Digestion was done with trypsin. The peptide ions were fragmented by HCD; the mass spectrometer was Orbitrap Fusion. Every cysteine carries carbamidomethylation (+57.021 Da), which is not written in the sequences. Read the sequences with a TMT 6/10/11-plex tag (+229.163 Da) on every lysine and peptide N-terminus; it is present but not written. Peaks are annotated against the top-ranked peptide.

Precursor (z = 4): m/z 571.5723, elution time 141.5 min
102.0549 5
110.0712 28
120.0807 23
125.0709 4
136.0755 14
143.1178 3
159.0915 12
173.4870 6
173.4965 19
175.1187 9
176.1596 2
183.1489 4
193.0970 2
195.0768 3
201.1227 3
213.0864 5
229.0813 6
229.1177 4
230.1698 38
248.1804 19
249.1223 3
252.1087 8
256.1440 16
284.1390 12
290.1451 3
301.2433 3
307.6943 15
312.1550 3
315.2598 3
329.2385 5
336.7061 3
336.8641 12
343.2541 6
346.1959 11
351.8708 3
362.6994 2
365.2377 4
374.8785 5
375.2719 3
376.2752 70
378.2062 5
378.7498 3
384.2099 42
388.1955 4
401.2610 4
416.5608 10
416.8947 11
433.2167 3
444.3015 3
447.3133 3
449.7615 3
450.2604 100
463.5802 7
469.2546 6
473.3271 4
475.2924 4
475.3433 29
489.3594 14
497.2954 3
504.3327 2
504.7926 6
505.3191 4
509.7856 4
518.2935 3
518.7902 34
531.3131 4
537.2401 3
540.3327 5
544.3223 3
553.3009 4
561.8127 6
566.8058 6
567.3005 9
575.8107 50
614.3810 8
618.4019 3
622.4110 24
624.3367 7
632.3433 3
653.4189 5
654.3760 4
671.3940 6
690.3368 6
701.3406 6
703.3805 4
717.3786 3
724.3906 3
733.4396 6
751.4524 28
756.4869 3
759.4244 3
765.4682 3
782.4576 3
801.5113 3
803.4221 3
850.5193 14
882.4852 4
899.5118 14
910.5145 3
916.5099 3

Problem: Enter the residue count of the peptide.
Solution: Its length is 15 residues.

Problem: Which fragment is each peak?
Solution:
| m/z | ion |
|---|---|
| 376.2752 | y1 +K |
| 475.3433 | y2 +V |
| 622.4110 | y3 +F |
| 751.4524 | y4 +E |
| 850.5193 | y5 +V |
| 614.3810 | b3 +RLD |
| 307.6943 | b3^2 |
| 899.5118 | b6 +GID |
| 450.2604 | b6^2 |
| 518.7902 | b7^2 +H |
| 346.1959 | b7^3 |
| 575.8107 | b8^2 +N |
| 384.2099 | b8^3 |
| 624.3367 | b9^2 +P |
| 416.5608 | b9^3 |
| 717.3786 | b10^2 +W |
| 733.4396 | y4-H2O |
| 654.3760 | b4-NH3 |
| 882.4852 | b6-NH3 |
| 509.7856 | b7-H2O^2 |
| 566.8058 | b8-H2O^2 |
| 567.3005 | b8-NH3^2 |
| 201.1227 | internal LD-CO |
| 229.1177 | internal LD |
| 252.1087 | internal HN |
| 256.1440 | internal PW-CO |
| 284.1390 | internal PW |
| 102.0549 | immonium E |
| 110.0712 | immonium H |
| 120.0807 | immonium F |
| 159.0915 | immonium W |
| 230.1698 | cleaved tag |
| 416.8947 | b9^3+i |

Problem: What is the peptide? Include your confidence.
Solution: RLDGIDHNPWVEFVK - firm

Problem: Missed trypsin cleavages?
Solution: The enzyme failed to cut after R1, giving a count of 1.

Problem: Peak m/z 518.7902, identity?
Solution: The ion b7^2 accounts for m/z 518.7902: the first 7 residues (RLDGIDH), charge 2+.

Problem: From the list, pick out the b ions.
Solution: b3, b6, b7, b8, b9 and b10.

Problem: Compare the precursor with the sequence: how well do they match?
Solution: Calc. m/z 571.5717, error +1.0 ppm.